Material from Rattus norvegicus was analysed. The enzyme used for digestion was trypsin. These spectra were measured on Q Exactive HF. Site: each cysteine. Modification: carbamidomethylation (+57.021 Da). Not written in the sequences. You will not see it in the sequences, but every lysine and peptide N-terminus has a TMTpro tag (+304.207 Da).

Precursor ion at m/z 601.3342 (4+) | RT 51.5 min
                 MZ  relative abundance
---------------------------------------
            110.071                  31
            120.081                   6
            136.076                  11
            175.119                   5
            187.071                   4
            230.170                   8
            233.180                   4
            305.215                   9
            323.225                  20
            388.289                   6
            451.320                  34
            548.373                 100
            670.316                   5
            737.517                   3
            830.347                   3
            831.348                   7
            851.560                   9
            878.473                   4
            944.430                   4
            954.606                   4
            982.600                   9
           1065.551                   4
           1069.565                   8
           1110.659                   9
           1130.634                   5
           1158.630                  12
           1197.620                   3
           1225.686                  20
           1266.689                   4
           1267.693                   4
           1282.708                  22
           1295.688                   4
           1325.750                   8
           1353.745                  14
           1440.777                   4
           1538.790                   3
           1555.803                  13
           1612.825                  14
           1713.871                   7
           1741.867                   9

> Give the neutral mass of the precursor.
Using (m/z − 1.00728) × 4, the mass is 2401.308 Da.

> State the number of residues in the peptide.
Peptide length = 14 residues.

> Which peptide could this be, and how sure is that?
KNMQDGASDGEIPK [0.99]

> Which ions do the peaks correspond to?
187.071 → int(GE)
305.215 → intact tag
451.320 → y1
548.373 → y2
737.517 → b1
851.560 → b2
954.606 → a3
982.600 → b3
1110.659 → b4
1225.686 → b5
1282.708 → b6
1325.750 → a7
1353.745 → b7
1440.777 → b8
1538.790 → b9-NH3
1555.803 → b9
1612.825 → b10
1713.871 → a11
1741.867 → b11

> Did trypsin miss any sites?
Cleavage did not occur after K1; the total is 1.

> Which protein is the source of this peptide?
Katanin p60 ATPase-containing subunit A-like 1 (Katnal1, Q5XIK7), residues 165 to 178.